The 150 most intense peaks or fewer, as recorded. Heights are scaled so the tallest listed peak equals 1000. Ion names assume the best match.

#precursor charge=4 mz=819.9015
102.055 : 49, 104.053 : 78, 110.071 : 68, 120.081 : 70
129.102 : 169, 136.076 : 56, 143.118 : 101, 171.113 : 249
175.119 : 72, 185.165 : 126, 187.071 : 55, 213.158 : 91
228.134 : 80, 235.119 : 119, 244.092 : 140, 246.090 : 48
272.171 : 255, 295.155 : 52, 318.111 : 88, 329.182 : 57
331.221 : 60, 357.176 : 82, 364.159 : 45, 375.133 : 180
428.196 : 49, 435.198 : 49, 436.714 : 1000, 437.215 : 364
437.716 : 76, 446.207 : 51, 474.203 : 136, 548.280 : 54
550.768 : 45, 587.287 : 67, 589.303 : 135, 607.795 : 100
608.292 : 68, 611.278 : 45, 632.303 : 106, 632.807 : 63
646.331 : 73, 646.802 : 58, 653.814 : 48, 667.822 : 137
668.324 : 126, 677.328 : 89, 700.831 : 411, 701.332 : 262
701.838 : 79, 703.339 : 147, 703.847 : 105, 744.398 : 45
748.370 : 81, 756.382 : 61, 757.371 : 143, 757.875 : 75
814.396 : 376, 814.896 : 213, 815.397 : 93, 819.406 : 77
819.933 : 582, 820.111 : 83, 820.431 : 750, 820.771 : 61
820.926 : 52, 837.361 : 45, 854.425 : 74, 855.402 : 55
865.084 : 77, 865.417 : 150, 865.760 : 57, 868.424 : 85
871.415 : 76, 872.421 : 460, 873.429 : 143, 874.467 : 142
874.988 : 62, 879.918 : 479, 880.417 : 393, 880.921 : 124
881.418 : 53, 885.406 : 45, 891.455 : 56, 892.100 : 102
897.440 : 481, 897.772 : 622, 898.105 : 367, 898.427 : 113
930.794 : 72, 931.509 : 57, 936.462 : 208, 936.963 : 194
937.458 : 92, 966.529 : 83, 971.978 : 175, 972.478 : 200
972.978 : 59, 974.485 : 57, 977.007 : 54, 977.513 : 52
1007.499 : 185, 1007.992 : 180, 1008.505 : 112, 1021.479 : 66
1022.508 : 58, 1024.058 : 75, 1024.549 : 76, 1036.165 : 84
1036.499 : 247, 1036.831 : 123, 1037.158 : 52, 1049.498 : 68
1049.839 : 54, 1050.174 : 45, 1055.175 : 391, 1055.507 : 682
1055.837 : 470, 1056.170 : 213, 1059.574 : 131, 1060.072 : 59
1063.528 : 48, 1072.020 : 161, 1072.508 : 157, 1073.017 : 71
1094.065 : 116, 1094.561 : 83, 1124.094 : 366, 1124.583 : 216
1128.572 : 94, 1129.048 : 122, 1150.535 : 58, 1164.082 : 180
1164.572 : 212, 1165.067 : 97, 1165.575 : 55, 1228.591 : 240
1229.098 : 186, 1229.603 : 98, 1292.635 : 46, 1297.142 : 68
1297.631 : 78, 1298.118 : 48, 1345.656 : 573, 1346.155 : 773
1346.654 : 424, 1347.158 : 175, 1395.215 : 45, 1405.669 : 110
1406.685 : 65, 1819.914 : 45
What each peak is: y1 +R = 175.119 | y2 +R = 331.221 | y4 +EE = 589.303 | y4 2+ = 295.155 | y7 +PAD = 872.421 | y7 2+ = 436.714 | y9 2+ +LD = 550.768 | y10 2+ +N = 607.795 | y11 2+ +W = 700.831 | y12 2+ +I = 757.371 | y13 2+ +N = 814.396 | y14 2+ +M = 879.918 | y15 2+ +I = 936.462 | y16 2+ +A = 971.978 | y17 2+ +A = 1007.499 | y18 2+ +E = 1072.020 | y19 2+ +L = 1128.572 | y20 2+ +A = 1164.082 | y21 2+ +E = 1228.591 | y22 2+ +H = 1297.142 | y22 3+ = 865.084 | y23 2+ +P = 1345.656 | y23 3+ = 897.440 | y24 2+ +V = 1395.215 | y27 3+ +GEM = 1036.165 | y28 3+ +G = 1055.175 | b2 +IG = 171.113 | b3 +G = 228.134 | b4 +E = 357.176 | b6 +MV = 587.287 | b10 = 1021.479 | b12 2+ +LE = 632.303 | b13 2+ +A = 667.822 | b14 +A = 1405.669 | b14 2+ = 703.339 | y7-H2O = 854.425 | y7-NH3 = 855.402 | y7-NH3 2+ = 428.196 | y12-H2O 2+ = 748.370 | y14-NH3 2+ = 871.415 | a2 = 143.118 | a4 = 329.182 | internal-GE = 187.071 | internal-PH = 235.119 | internal-GGE = 244.092 | internal-MN = 246.090 | internal-GEM = 318.111 | internal-PHE = 364.159 | internal-GGEM = 375.133 | internal-PHEA = 435.198 | internal-PHEAL = 548.280 | internal-PHEALE = 677.328 | imm. E = 102.055 | imm. M = 104.053 | imm. H = 110.071 | y7 2+ isotope = 437.215 | y7 2+ 2nd isotope = 437.716 | y10 2+ isotope = 608.292 | b12 2+ isotope = 632.807 | b13 2+ isotope = 668.324 | y11 2+ isotope = 701.332 | y11 2+ 2nd isotope = 701.838 | b14 2+ isotope = 703.847 | y12 2+ isotope = 757.875 | y13 2+ isotope = 814.896 | y13 2+ 2nd isotope = 815.397 | y22 3+ isotope = 865.417 | y7 isotope = 873.429 | y14 2+ isotope = 880.417 | y14 2+ 2nd isotope = 880.921 | y14 2+ 3rd isotope = 881.418 | y23 3+ isotope = 897.772 | y23 3+ 2nd isotope = 898.105 | y15 2+ isotope = 936.963 | y15 2+ 2nd isotope = 937.458 | y16 2+ isotope = 972.478 | y16 2+ 2nd isotope = 972.978 | y17 2+ isotope = 1007.992 | y27 3+ isotope = 1036.499 | y27 3+ 2nd isotope = 1036.831 | y27 3+ 3rd isotope = 1037.158 | y28 3+ isotope = 1055.507 | y28 3+ 2nd isotope = 1055.837 | y28 3+ 3rd isotope = 1056.170 | y21 2+ isotope = 1229.098 | y21 2+ 2nd isotope = 1229.603 | y23 2+ isotope = 1346.155 | y23 2+ 2nd isotope = 1346.654 | y23 2+ 3rd isotope = 1347.158 | b14 isotope = 1406.685
Best hit: IGGEMVPHEALEAAIMNIWNLDPADEERR (secure)
Modified residues: none
Explained intensity: 72%
Backbone bonds with an ion: 24 of 28
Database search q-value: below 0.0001
Protein: AMP-dependent synthetase and ligase (Amuc_1720, B2UMI2)
Taxon: Akkermansia muciniphila
Measured neutral mass: 3275.577 Da
Residues whose order the peaks leave open: L21-D22, P23-D25

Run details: The sample derives from Akkermansia muciniphila ATCC BAA-835. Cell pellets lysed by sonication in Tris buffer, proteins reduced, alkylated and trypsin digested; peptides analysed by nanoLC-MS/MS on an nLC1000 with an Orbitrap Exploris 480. Experimental condition: strain: MucT (ATCC BAA-835); material: cells; medium: basal medium; treatment: vehicle control; time: 21 h. Proteins were cut into peptides with trypsin. Instrument: Orbitrap Exploris 480; fragmentation: HCD.